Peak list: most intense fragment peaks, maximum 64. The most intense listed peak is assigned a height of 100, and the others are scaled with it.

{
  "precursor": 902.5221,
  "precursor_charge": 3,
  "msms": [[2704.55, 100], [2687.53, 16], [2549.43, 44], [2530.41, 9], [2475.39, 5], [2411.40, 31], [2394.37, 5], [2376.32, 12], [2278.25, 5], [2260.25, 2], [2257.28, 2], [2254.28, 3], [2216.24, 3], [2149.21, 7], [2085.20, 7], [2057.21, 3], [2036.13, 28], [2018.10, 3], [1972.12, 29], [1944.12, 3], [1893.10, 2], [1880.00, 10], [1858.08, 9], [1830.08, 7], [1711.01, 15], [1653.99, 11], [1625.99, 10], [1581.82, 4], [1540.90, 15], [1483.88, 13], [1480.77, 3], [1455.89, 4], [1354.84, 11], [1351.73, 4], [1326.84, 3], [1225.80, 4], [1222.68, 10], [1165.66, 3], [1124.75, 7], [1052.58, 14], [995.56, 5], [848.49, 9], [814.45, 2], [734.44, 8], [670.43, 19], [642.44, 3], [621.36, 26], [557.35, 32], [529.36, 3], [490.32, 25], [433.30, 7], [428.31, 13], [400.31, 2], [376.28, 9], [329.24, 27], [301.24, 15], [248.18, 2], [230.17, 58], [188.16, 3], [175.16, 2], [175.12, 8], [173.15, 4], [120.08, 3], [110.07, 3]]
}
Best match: (+229.16)-VVELPK(+229.16)TEEGLGFNIMGGK(+229.16) - confident, 99%
PTMs: a TMT 6/10/11-plex tag on the N-terminus, a TMT 6/10/11-plex tag on K6 and a TMT 6/10/11-plex tag on K19 | Explained intensity: 66% | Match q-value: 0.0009 | Species: Homo sapiens
Labelled peaks: 120.08 F immonium | 230.17 tag ion | 301.24 a(1) | 329.24 b(1) | 376.28 y(1) | 400.31 a(2) | 428.31 b(2) | 433.30 y(2) | 490.32 y(3) | 529.36 a(3) | 557.35 b(3) | 621.36 y(4) | 642.44 a(4) | 670.43 b(4) | 734.44 y(5) | 814.45 internal PK(+229.16)TEE | 848.49 y(6) | 995.56 y(7) | 1052.58 y(8) | 1124.75 b(6) | 1165.66 y(9) | 1222.68 y(10) | 1225.80 b(7) | 1326.84 a(8) | 1351.73 y(11) | 1354.84 b(8) | 1455.89 a(9) | 1480.77 y(12) | 1483.88 b(9) | 1540.90 b(10) | 1581.82 y(13) | 1625.99 a(11) | 1653.99 b(11) | 1711.01 b(12) | 1830.08 a(13) | 1858.08 b(13) | 1944.12 a(14) | 1972.12 b(14) | 2018.10 y(15)-H2O | 2036.13 y(15) | 2057.21 a(15) | 2085.20 b(15) | 2149.21 y(16) | 2216.24 b(16) | 2260.25 y(17)-H2O | 2278.25 y(17)

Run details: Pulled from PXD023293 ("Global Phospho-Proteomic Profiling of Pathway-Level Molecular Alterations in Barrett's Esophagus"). Taxon: Homo sapiens. Sample details: material: esophageal biopsy; multiplexed: Barrett's esophagus, paired adjacent normal and non-Barrett's control biopsies. Digested with trypsin. Spectra from Q Exactive HF-X. Peaks come from MaxQuant's processed lists, in which most multiply charged fragments are given as 1+.